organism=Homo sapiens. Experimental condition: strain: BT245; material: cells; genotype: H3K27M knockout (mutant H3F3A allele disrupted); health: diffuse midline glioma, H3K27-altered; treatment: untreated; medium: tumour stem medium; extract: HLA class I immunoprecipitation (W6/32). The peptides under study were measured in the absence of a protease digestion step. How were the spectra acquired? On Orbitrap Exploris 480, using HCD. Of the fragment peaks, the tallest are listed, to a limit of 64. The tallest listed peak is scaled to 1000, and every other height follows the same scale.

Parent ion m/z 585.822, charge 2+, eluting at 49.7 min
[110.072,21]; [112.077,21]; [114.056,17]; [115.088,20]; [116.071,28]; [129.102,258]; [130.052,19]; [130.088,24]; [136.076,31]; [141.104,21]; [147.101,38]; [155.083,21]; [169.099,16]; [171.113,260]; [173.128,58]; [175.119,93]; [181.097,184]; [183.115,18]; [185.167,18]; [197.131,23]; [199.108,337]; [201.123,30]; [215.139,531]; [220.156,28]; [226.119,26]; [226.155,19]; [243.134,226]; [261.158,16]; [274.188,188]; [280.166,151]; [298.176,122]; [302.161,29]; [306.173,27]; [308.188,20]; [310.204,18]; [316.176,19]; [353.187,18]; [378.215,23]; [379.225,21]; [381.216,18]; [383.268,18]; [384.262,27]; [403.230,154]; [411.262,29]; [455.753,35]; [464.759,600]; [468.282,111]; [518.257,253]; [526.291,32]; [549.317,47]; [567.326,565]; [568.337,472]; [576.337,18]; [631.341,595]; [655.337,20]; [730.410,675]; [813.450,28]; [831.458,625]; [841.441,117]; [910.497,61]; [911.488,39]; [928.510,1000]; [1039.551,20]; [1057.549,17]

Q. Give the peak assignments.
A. 171.11 is int(PT-CO) | 173.13 is int(TV-CO) | 175.12 is y1 | 181.10 is int(PT-H2O) | 199.11 is int(PT) | 201.12 is int(TV) | 215.14 is a2 | 243.13 is b2 | 274.19 is y2 | 280.17 is int(PTV-H2O) | 298.18 is int(PTV) | 316.18 is y5 2+ | 403.23 is y3 | 411.26 is int(PTVI) | 455.75 is y8-H2O 2+ | 464.76 is y8 2+ | 518.26 is y4 | 526.29 is int(PTVID) | 631.34 is y5 | 730.41 is y6 | 813.45 is y7-H2O | 831.46 is y7 | 910.50 is y8-H2O | 911.49 is y8-NH3 | 928.51 is y8 | 1039.55 is y9-H2O | 1057.55 is y9

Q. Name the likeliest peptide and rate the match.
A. LEPTVIDEVR (99%)

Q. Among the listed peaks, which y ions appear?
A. y1, y2, y3, y4, y5, y6, y7, y8 and y9.

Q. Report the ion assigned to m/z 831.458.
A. For m/z 831.458, the assignment is y7: the last 7 residues (TVIDEVR), charge 1+.

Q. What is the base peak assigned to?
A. Peak at m/z 928.510, assigned y8: the last 8 residues (PTVIDEVR), charge 1+.